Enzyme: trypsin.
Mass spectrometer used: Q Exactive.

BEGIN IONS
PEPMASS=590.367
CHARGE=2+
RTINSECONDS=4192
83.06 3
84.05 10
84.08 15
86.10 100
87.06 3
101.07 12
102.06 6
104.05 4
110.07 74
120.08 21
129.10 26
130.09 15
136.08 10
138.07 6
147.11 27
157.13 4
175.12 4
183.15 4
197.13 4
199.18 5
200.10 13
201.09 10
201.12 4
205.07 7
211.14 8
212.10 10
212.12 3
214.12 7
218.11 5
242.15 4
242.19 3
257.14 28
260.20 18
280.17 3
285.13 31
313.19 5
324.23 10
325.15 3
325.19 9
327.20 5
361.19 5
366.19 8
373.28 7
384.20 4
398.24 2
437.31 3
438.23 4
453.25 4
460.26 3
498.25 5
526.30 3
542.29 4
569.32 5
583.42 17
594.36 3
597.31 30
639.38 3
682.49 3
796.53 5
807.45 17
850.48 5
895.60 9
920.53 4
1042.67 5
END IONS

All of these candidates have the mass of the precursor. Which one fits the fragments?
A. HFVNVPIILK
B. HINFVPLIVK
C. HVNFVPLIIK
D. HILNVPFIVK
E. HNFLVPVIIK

HFVNVPIILK, listed as A.

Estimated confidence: 99%
Annotation:
ion	m/z
Imm-K-17	84.08
Imm-L/I	86.10
Imm-N	87.06
Imm-H	110.07
Imm-F	120.08
y(1)-18	129.10
y(1)-17	130.09
y(1)	147.11
int PI-28	183.15
int VP	197.13
int PI	211.14
int VN	214.12
y(2)-18	242.19
a(2)	257.14
y(2)	260.20
b(2)	285.13
int VNV	313.19
int PII	324.23
int FVN	361.19
b(3)-18	366.19
y(3)	373.28
b(3)	384.20
int PIIL	437.31
int FVNV	460.26
b(4)	498.25
a(5)	569.32
y(5)	583.42
b(5)	597.31
y(6)	682.49
y(7)	796.53
b(7)	807.45
y(8)	895.60
b(8)	920.53
y(9)	1042.67